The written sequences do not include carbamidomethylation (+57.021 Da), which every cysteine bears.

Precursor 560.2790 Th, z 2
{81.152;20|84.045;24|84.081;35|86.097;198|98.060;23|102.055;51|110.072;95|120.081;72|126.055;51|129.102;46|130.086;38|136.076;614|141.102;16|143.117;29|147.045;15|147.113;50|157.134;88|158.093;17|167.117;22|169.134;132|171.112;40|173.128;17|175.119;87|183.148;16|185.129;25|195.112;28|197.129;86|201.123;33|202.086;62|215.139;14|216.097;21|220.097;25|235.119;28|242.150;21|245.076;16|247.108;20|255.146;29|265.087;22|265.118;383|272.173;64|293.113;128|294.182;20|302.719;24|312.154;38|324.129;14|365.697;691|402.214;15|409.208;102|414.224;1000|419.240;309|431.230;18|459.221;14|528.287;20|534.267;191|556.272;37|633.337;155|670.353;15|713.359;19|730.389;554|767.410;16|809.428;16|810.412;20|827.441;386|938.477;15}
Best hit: YEPPVDFPR
Confidence: confident, 99%
Calculated monoisotopic mass: 1118.5397 Da
Precursor error: +3.4 ppm
Protein: P-type domain-containing protein (aagr-2, Q21750)
Measured neutral mass: 1118.543 Da
Order taken from the database: Y1-E2
Fragment assignments:
ion	m/z
y1+	175.119
y2+	272.173
y3+	419.240
y4+	534.267
y5+	633.337
y6+	730.389
y6++	365.697
y7+	827.441
y7++	414.224
b2+	293.113
y1-NH3+	158.093
y2-NH3+	255.146
y3-NH3+	402.214
y6-NH3+	713.359
y7-H2O+	809.428
y7-NH3+	810.412
y8-H2O+	938.477
a2+	265.118
int(PP-CO)	167.117
int(PV-CO)	169.134
int(PP)	195.112
int(PV)	197.129
int(PPV)	294.182
int(PVD)	312.154
int(PPVD)	409.208
int(PVDF)	459.221
int(PPVDF)	556.272
imm. E-H2O	84.045
imm. E	102.055
imm. F	120.081
imm. Y	136.076

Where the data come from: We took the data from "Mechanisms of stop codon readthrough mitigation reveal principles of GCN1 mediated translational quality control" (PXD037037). Organisms in this study: Caenorhabditis elegans and Homo sapiens. The proteins were cleaved with trypsin. The mass spectrometer used was Q Exactive HF, with HCD as the fragmentation method.